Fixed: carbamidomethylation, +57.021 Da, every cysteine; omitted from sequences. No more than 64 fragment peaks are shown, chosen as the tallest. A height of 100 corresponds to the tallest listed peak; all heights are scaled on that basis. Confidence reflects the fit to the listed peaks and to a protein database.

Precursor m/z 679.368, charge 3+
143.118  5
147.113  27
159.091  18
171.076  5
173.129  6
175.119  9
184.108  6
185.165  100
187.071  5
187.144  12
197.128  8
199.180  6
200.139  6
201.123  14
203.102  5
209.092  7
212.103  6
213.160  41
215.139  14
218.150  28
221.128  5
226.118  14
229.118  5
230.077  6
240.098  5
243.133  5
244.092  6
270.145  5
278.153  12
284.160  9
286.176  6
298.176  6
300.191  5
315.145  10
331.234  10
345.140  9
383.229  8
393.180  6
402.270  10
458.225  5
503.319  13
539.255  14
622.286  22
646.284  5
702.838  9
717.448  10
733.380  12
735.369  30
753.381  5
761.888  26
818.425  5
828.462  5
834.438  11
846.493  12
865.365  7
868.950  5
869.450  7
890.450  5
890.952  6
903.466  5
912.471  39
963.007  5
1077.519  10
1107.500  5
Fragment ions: a2 at 185.165 | b2 at 213.160 | y18++ at 912.471 | y2 at 218.150 | y1 at 147.113 | y15++ at 761.888 | int(TL) at 215.139 | int(GPA) at 226.118 | y2-NH3 at 201.123 | y5 at 503.319 | int(TL-CO) at 187.144 | y8 at 846.493 | y14++ at 733.380 | y3 at 331.234 | y4 at 402.270 | b11 at 1077.519 | y7 at 717.448 | int(TL-H2O) at 197.128 | b4-H2O at 383.229 | y17++ M+1 at 869.450 | y2-H2O at 200.139 | int(ITA) at 286.176 | y18-H2O++ at 903.466 | b3 at 300.191 | y17++ at 868.950 | int(IE) at 243.133 | y16++ at 818.425 | y15-NH3++ at 753.381
Candidate peptides:
* IVSTLGPASNDIETITALAK plus a sodium ion in place of a proton (+21.982 Da), site not determined (high, 90%)

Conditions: Proteins were proteolysed with trypsin. Data were collected with HCD fragmentation on Q Exactive.